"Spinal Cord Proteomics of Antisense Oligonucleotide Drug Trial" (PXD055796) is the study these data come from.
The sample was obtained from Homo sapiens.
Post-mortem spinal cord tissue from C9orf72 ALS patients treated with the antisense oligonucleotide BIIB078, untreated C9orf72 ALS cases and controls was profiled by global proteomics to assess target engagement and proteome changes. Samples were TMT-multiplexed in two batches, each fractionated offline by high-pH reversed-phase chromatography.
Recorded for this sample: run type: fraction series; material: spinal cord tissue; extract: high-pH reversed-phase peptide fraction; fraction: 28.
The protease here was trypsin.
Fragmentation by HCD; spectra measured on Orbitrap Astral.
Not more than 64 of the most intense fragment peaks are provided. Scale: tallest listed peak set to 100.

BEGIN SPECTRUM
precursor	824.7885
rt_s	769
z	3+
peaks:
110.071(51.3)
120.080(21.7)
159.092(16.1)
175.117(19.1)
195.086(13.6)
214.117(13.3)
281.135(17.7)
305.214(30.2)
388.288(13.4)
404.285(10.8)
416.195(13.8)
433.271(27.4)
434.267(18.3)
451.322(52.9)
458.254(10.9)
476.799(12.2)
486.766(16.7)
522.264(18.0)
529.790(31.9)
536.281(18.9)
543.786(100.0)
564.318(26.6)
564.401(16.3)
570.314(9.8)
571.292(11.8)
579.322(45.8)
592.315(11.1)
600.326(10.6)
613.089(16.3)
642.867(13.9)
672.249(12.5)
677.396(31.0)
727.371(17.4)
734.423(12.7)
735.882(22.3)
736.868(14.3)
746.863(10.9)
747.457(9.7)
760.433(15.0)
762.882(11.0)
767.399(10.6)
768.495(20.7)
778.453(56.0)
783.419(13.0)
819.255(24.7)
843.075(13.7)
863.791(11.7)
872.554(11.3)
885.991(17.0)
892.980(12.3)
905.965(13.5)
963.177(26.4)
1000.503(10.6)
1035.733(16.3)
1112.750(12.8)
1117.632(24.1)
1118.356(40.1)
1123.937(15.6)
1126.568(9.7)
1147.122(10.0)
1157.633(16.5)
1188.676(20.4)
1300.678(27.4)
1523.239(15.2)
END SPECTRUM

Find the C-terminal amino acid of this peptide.
Lysine (K).

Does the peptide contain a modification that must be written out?
Yes, it is modified: a TMTpro tag on the N-terminus and a TMTpro tag on K18.

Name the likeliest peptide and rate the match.
[TMTpro]-GAMLTHGNVVADFSGFLK[TMTpro]
Chance of being right: 99%
Other contenders: none in contention

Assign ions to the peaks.
  110.071 H immonium
  120.080 F immonium
  195.086 int. HG
  214.117 int. NV
  305.214 whole tag
  433.271 b2
  451.322 y1
  458.254 b6++
  486.766 b7++
  543.786 b8++
  564.318 b3
  564.401 y2
  642.867 b10++
  677.396 b4
  727.371 b12-NH3++
  735.882 b12++
  760.433 b5-H2O
  768.495 y4
  778.453 b5
  1117.632 y7
  1188.676 y8

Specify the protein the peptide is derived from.
Long-chain-fatty-acid--CoA ligase 6 (ACSL6, Q9UKU0), residues 285 to 302.